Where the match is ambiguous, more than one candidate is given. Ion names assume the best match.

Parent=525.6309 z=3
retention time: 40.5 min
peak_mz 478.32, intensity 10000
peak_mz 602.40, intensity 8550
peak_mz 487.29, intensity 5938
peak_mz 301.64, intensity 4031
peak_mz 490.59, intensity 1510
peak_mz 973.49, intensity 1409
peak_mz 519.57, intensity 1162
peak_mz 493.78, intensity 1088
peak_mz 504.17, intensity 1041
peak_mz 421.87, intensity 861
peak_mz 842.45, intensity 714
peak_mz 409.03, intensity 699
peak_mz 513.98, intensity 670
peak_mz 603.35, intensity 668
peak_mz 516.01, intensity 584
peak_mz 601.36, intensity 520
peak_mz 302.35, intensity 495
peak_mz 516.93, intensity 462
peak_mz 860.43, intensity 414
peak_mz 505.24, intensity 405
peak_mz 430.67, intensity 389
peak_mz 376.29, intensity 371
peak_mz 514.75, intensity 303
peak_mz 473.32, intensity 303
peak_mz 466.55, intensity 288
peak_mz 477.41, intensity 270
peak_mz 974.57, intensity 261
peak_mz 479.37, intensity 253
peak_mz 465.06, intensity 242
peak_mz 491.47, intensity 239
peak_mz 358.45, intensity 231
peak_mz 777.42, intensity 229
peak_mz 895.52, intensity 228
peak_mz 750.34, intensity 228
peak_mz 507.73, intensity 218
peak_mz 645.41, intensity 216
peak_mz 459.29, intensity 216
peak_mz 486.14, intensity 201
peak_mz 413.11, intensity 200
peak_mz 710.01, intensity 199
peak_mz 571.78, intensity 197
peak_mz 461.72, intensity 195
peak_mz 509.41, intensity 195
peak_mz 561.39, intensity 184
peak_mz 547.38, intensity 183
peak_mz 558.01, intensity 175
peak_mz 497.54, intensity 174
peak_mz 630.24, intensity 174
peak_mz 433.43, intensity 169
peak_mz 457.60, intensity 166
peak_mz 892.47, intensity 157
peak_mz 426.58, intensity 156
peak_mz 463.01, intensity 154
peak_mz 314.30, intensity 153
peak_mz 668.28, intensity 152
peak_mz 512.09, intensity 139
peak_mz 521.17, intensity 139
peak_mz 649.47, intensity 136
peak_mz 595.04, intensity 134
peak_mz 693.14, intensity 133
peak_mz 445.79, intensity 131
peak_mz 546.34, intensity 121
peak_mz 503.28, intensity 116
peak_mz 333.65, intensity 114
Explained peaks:
478.32,b8-H2O^2
602.40,y3
487.29,b8^2
301.64,y3^2
973.49,b8
519.57,p-H2O^3
421.87,b7-H2O^2
842.45,b7-H2O
603.35,y3+i
601.36,y9^2
860.43,b7
430.67,b7^2
376.29,y1
974.57,b8+i
645.41,b5
Peptide candidates:
1. (+229.16)-GSPSSQSIPEK(+229.16): 0.99
Mods: a TMT 6/10/11-plex tag on the N-terminus and a TMT 6/10/11-plex tag on K11; Molecular formula: C62[13C]8H117N15[15N]2O23; Theoretical neutral mass: 1573.8717 Da; Precursor mass error: -0.5 ppm; Backbone bonds with an ion: 5 of 10; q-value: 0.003

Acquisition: The sample derives from Homo sapiens. The sample: fraction: 17. For digestion, trypsin was used. The peptide ions were fragmented by CID; the mass spectrometer was Orbitrap Fusion Lumos. MS2 resolution: low (0.5 m/z tolerance).